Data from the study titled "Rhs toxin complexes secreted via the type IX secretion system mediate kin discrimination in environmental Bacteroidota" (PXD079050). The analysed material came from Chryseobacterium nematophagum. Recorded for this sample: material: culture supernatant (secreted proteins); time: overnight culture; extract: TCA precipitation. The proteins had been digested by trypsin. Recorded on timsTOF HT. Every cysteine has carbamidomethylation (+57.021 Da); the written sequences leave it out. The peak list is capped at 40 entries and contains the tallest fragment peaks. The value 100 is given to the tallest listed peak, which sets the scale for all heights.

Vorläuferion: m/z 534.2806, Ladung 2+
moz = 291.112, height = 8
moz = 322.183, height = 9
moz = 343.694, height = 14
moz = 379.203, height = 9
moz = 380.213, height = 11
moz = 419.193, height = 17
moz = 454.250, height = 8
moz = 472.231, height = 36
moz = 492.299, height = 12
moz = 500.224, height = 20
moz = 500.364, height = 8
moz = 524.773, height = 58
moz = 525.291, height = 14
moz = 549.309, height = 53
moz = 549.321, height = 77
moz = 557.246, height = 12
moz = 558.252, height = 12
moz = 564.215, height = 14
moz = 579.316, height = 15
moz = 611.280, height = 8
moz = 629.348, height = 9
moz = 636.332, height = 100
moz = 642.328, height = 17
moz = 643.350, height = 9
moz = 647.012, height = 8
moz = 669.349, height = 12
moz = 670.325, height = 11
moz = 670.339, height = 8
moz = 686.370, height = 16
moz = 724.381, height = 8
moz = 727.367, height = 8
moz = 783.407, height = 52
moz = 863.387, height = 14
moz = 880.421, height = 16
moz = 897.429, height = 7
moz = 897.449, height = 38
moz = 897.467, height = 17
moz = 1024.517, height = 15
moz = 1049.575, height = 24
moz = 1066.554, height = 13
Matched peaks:
579.32 y5+
636.33 y6+ +G
783.41 y7+ +F
897.45 y8+ +N
880.42 y8-NH3+
419.19 int(GFDV)
Interpretation: GLNFGFDVAK
P(correct): 0.90
Monoisotopic mass: 1066.5447 Da | Bond coverage: 4 of 9 | Protein match: DNA-directed RNA polymerase subunit alpha (rpoA, A0A3M7LGB1) | Position in protein: 315-324 | Protein's organism: Chryseobacterium nematophagum | Measured neutral mass: 1066.547 Da | Order not fixed by the main ion series: G1-L2, F6-K10